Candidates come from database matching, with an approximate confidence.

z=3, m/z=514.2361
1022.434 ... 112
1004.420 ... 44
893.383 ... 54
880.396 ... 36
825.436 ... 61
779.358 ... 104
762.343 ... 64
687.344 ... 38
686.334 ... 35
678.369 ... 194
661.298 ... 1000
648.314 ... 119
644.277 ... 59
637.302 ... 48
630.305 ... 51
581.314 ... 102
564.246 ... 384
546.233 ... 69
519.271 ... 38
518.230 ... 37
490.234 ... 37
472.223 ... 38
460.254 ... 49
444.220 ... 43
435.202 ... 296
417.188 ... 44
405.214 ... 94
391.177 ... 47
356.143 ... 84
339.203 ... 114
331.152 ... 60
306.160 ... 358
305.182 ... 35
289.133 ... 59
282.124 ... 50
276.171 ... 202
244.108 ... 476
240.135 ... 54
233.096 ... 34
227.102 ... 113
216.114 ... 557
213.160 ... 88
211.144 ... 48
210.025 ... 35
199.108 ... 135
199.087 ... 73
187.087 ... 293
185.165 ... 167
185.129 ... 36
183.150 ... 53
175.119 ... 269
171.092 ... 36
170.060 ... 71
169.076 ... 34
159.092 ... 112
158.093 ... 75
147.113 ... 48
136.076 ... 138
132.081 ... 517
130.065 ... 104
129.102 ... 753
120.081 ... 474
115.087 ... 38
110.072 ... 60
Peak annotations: 175.119 (y1 +R) | 306.160 (y2 +M) | 435.202 (y3 +E) | 564.246 (y4 +E) | 661.298 (y5 +P) | 331.152 (y5++) | 762.343 (y6 +T) | 893.383 (y7 +M) | 1022.434 (y8 +E) | 244.108 (b2 +GW) | 391.177 (b3 +F) | 519.271 (b4 +K) | 648.314 (b5 +E) | 779.358 (b6 +M) | 880.396 (b7 +T) | 158.093 (y1-NH3) | 289.133 (y2-NH3) | 417.188 (y3-H2O) | 546.233 (y4-H2O) | 644.277 (y5-NH3) | 1004.420 (y8-H2O) | 630.305 (b5-H2O) | 216.114 (a2) | 199.108 (internal-TP) | 227.102 (internal-PE) | 233.096 (internal-MT) | 276.171 (internal-FK) | 356.143 (internal-PEE) | 405.214 (internal-FKE) | 490.234 (internal-KEMT) | 120.081 (F immonium) | 159.092 (W immonium)
Potential peptides:
* GWFKEMTPEEMR (0.99)
PTMs: none
Theoretical neutral mass: 1539.6850 Da
Precursor error: +0.9 ppm
Explained intensity: 62%
Measured neutral mass: 1539.686 Da

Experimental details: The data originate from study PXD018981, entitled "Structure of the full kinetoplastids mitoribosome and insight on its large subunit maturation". The study's record names Leishmania tarentolae and Trypanosoma cruzi cruzi. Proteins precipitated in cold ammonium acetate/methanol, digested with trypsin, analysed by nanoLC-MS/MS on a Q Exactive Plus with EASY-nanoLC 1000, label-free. Enzyme used for proteolysis: trypsin. The experiment used HCD for fragmentation.